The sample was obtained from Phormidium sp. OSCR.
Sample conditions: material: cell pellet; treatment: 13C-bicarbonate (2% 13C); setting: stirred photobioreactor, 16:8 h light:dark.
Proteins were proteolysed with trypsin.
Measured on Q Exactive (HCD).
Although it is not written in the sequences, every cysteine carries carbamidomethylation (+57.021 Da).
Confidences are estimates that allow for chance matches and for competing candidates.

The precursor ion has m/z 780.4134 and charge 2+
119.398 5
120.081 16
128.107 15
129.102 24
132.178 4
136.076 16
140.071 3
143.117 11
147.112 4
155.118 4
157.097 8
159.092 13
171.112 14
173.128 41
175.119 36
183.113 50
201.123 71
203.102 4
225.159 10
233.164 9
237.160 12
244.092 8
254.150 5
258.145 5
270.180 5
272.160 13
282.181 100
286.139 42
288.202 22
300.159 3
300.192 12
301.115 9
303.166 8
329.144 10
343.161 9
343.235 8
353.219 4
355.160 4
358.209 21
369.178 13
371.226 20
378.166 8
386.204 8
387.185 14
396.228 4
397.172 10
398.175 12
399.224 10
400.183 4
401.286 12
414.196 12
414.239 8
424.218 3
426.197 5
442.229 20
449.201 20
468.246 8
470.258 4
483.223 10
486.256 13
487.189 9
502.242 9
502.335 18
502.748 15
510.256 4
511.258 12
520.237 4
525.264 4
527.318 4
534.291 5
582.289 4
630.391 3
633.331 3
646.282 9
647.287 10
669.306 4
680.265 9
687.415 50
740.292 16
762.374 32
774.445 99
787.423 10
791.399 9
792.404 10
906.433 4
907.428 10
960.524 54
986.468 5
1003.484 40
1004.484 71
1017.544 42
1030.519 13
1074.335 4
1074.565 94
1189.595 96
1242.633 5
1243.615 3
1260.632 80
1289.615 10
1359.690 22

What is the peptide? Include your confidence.
VTVADGGWSGQTLLR
Confidence in the match: 99%

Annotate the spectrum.
* 282.181 = b(3)-H2O+
* 774.445 = y(7)+
* 1189.595 = y(11)+
* 1074.565 = y(10)+
* 1260.632 = y(12)+
* 201.123 = b(2)+
* 960.524 = y(8)+
* 687.415 = y(6)+
* 183.113 = b(2)-H2O+
* 286.139 = int. VAD
* 1017.544 = y(9)+
* 173.128 = a(2)+
* 175.119 = y(1)+
* 1359.690 = y(13)+
* 288.202 = y(2)+
* 371.226 = b(4)+
* 502.335 = y(4)+
* 387.185 = int. TVAD
* 171.112 = int. VA
* 272.160 = int. TVA
* 486.256 = b(5)+
* 159.092 = immonium W
* 300.192 = b(3)+
* 401.286 = y(3)+
* 143.117 = int. VA-CO
* 301.115 = int. ADGG
* 343.161 = int. VADG
* 468.246 = b(5)-H2O+
* 244.092 = int. ADG
* 343.235 = a(4)+
* 254.150 = int. TVA-H2O
* 353.219 = b(4)-H2O+
* 525.264 = b(6)-H2O+
* 582.289 = b(7)-H2O+
* 1243.615 = y(12)-NH3+
* 630.391 = y(5)+